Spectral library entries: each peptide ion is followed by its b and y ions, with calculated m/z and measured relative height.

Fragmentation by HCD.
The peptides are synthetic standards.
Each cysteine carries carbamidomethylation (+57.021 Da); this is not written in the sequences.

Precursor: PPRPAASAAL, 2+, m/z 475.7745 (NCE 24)
BEGIN PEAKS
132.102 ... 18 [y1]
195.113 ... 1 [b2]
203.139 ... 22 [y2]
260.156 ... 1 [b5²⁺]
274.176 ... 2 [y3]
295.674 ... 2 [b6²⁺]
339.190 ... 6 [b7²⁺]
351.214 ... 2 [b3]
361.208 ... 2 [y4]
374.709 ... 49 [b8²⁺]
410.227 ... 100 [b9²⁺]
427.248 ... 2 [y9²⁺]
432.245 ... 1 [y5]
519.304 ... 1 [b5]
590.341 ... 4 [b6]
600.335 ... 1 [y7]
677.373 ... 6 [b7]
748.410 ... 35 [b8]
756.436 ... 1 [y8]
819.447 ... 26 [b9]
853.489 ... 7 [y9]
END PEAKS

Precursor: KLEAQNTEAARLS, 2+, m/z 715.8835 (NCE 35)
BEGIN PEAKS
219.134 ... 5 [y2]
242.186 ... 28 [b2]
371.229 ... 28 [b3]
375.235 ... 15 [y3]
442.266 ... 18 [b4]
446.272 ... 18 [y4]
517.309 ... 42 [y5]
570.325 ... 9 [b5]
606.820 ... 22 [b11²⁺]
646.352 ... 27 [y6]
663.362 ... 8 [b12²⁺]
684.367 ... 5 [b6]
747.400 ... 45 [y7]
785.415 ... 2 [b7]
861.442 ... 71 [y8]
914.458 ... 4 [b8]
985.495 ... 4 [b9]
989.501 ... 53 [y9]
1056.532 ... 5 [b10]
1060.538 ... 81 [y10]
1189.581 ... 100 [y11]
1302.665 ... 46 [y12]
END PEAKS

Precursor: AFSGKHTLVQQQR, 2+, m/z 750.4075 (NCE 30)
BEGIN PEAKS
175.119 ... 8 [y1]
491.261 ... 10 [b5]
559.295 ... 13 [y4]
597.839 ... 12 [y10²⁺]
641.355 ... 17 [y11²⁺]
658.363 ... 15 [y5]
714.889 ... 32 [y12²⁺]
771.447 ... 39 [y6]
872.495 ... 75 [y7]
1009.554 ... 100 [y8]
END PEAKS

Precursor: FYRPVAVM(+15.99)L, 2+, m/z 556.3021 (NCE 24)
BEGIN PEAKS
132.102 ... 6 [y1]
279.137 ... 61 [y2]
311.139 ... 2 [b2]
367.703 ... 3 [b6²⁺]
378.206 ... 11 [y3]
417.237 ... 24 [b7²⁺]
449.243 ... 4 [y4]
467.240 ... 12 [b3]
482.768 ... 1 [y8²⁺]
490.755 ... 100 [b8²⁺]
645.364 ... 7 [y6]
663.361 ... 12 [b5]
734.398 ... 28 [b6]
801.465 ... 5 [y7]
833.467 ... 85 [b7]
964.528 ... 1 [y8]
980.502 ... 13 [b8]
END PEAKS

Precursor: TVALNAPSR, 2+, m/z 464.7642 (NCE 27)
BEGIN PEAKS
175.119 ... 1 [y1]
201.123 ... 34 [b2]
262.151 ... 1 [y2]
272.160 ... 19 [b3]
272.646 ... 1 [y5²⁺]
329.188 ... 1 [y6²⁺]
359.204 ... 10 [y3]
364.706 ... 2 [y7²⁺]
385.245 ... 2 [b4]
414.240 ... 1 [y8²⁺]
430.241 ... 10 [y4]
499.287 ... 1 [b5]
544.284 ... 34 [y5]
570.325 ... 1 [b6]
657.368 ... 20 [y6]
728.405 ... 100 [y7]
827.473 ... 1 [y8]
END PEAKS

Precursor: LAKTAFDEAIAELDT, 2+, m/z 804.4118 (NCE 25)
BEGIN PEAKS
120.066 ... 10 [y1]
185.128 ... 9 [b2]
235.092 ... 43 [y2]
313.223 ... 7 [b3]
348.177 ... 33 [y3]
414.271 ... 6 [b4]
438.727 ... 2 [b8²⁺]
474.245 ... 16 [b9²⁺]
477.219 ... 22 [y4]
485.308 ... 13 [b5]
530.787 ... 23 [b10²⁺]
548.256 ... 37 [y5]
566.306 ... 29 [b11²⁺]
630.827 ... 85 [b12²⁺]
632.377 ... 23 [b6]
661.340 ... 12 [y6]
687.369 ... 22 [b13²⁺]
732.377 ... 5 [y7]
744.883 ... 72 [b14²⁺]
747.404 ... 14 [b7]
861.420 ... 3 [y8]
876.446 ... 27 [b8]
947.483 ... 55 [b9]
976.447 ... 3 [y9]
1060.567 ... 100 [b10]
1123.515 ... 3 [y10]
1131.604 ... 51 [b11]
1260.647 ... 81 [b12]
1373.731 ... 22 [b13]
1423.695 ... 3 [y13]
1488.758 ... 2 [b14]
END PEAKS

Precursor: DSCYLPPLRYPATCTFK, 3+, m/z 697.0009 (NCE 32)
BEGIN PEAKS
147.113 ... 9 [y1]
203.066 ... 4 [b2]
294.181 ... 7 [y2]
363.097 ... 14 [b3]
395.229 ... 3 [y3]
526.160 ... 4 [b4]
555.260 ... 2 [y4]
572.284 ... 1 [y9²⁺]
628.826 ... 1 [y10²⁺]
656.307 ... 2 [y5]
677.353 ... 11 [y11²⁺]
725.879 ... 100 [y12²⁺]
782.421 ... 18 [y13²⁺]
824.397 ... 3 [y7]
863.953 ... 10 [y14²⁺]
943.968 ... 3 [y15²⁺]
987.460 ... 2 [y8]
1256.646 ... 1 [y10]
1353.698 ... 4 [y11]
1450.751 ... 3 [y12]
END PEAKS